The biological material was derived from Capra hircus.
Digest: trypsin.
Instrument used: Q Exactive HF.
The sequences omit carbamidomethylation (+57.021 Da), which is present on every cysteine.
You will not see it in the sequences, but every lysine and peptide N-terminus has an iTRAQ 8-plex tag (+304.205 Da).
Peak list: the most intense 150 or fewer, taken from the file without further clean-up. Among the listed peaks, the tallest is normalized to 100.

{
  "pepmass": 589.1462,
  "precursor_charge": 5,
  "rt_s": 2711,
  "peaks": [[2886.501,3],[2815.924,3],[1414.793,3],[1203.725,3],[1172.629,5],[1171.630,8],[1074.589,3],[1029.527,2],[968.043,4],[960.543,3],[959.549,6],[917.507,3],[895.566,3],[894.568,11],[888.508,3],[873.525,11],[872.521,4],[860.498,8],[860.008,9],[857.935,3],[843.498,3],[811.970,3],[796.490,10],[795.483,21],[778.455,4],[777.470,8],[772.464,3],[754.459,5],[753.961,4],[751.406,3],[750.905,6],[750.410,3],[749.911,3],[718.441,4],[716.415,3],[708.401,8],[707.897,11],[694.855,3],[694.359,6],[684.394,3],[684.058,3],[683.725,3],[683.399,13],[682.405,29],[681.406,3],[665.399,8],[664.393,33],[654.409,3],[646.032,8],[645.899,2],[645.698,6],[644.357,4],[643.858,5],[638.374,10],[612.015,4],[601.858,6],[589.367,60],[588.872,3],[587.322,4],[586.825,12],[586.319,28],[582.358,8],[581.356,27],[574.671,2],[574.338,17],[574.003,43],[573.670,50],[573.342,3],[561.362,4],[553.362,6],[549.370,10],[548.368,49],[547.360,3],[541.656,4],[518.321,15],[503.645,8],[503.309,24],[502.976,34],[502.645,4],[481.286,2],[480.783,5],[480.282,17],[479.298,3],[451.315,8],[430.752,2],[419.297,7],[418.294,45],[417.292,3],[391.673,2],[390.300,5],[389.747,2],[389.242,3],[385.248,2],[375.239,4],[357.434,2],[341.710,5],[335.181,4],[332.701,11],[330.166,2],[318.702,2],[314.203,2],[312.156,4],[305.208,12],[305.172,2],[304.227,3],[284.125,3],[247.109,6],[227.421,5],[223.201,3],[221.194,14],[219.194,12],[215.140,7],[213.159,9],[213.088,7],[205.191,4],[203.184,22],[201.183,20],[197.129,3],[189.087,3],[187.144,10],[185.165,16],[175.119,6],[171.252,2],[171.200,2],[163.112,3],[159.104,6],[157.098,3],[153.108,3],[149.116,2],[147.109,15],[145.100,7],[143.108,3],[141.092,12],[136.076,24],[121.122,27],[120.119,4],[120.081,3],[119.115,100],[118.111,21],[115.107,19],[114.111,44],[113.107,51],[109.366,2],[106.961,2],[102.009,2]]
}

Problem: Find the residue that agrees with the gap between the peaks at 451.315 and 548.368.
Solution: A residue mass of 97.053, that of proline (P), matches the observed gap of 97.053.

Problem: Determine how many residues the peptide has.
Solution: The peptide is 18 residues long.

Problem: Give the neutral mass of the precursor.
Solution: 2940.695 Da; that is (m/z − 1.00728) times 5.

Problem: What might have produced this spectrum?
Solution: LYTLVLTDPDAPSRKDPK
Confidence: 0.99

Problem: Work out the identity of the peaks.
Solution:
reporter ion: 119.115
reporter ion: 113.107
y10^3: 573.670
y2: 548.368
b1: 418.294
reporter ion: 114.111
y10^3 iso1: 574.003
y8^3: 502.976
b3-H2O: 664.393
b3: 682.405
reporter ion: 121.122
b2: 581.356
imm. Y: 136.076
y8^3 iso1: 503.309
b4: 795.483
reporter ion: 118.111
reporter ion: 115.107
y10^3 iso2: 574.338
internal LV-CO: 185.165
y13^3: 683.399
b5: 894.568
y2 iso1: 549.370
b4 iso1: 796.490
internal TL-CO: 187.144
y10^2: 860.008
internal LV: 213.159
y12^3 iso1: 646.032
b3-H2O iso1: 665.399
b2 iso1: 582.358
y1: 451.315
y8^3 iso2: 503.645
b4-H2O: 777.470
internal TL: 215.140
b1 iso1: 419.297
internal DP: 213.088
y12^3: 645.698
a2: 553.362
a1: 390.300
y8^2 iso1: 754.459
y8^2: 753.961
y7^2: 718.441
reporter ion: 120.119
y11^3: 612.015
y12^2: 968.043
internal LTD-H2O: 312.156
y11^2: 917.507
y7^3: 479.298
a3: 654.409
b5 iso1: 895.566
internal PDA: 284.125
internal TL-H2O: 197.129
y14^3: 716.415
y10^3 iso3: 574.671
internal LTD: 330.166

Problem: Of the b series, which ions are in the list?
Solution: b1, b2, b3, b4 and b5.